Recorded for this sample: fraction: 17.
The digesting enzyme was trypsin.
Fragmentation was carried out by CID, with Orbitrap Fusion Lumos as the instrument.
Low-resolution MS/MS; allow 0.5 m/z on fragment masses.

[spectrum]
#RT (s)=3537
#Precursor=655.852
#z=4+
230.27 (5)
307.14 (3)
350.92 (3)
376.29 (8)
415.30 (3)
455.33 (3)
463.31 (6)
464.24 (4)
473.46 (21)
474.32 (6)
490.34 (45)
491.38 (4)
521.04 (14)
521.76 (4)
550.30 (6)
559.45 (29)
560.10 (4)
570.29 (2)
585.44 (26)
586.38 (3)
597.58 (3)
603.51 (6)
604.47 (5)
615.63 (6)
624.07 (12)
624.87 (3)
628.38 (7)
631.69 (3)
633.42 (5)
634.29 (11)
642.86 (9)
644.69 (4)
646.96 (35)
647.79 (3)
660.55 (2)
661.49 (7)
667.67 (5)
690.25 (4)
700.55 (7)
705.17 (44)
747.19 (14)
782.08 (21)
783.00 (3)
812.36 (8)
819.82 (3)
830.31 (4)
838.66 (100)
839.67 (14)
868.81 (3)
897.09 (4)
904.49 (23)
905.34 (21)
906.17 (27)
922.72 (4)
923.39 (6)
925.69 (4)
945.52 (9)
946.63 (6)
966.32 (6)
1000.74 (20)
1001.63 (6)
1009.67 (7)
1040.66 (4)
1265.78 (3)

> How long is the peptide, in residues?
17 residues long.

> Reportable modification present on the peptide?
Yes. On the peptide: a TMT 6/10/11-plex tag on the N-terminus, a TMT 6/10/11-plex tag on K2, carbamidomethylation on C5 and a TMT 6/10/11-plex tag on K17.

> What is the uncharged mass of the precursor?
It comes to 2619.379 Da, via (m/z − 1.00728) × 4.

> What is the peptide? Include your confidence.
(tmt)-DK(tmt)EQC(cam)AEENIPASSLNK(tmt)
Reliability: almost certain, 99%

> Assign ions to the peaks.
838.66 (b10²⁺) | 490.34 (y2) | 585.44 (y3-H2O) | 782.08 (b9²⁺) | 473.46 (y7²⁺) | 1000.74 (b14-H2O²⁺) | 521.04 (y8-H2O²⁺) | 945.52 (y7) | 376.29 (y1) | 1009.67 (b14²⁺) | 603.51 (y3) | 946.63 (y7 13C) | 491.38 (y2 13C) | 922.72 (b12²⁺)

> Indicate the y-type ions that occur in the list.
y1, y2, y3 and y7.

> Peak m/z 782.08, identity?
Assignment for m/z 782.08: b9²⁺, i.e. the first 9 residues (DKEQCAEEN), charge 2+.

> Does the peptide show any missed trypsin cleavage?
The number of missed sites is 1: after K2.

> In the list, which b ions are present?
b9, b10, b12 and b14.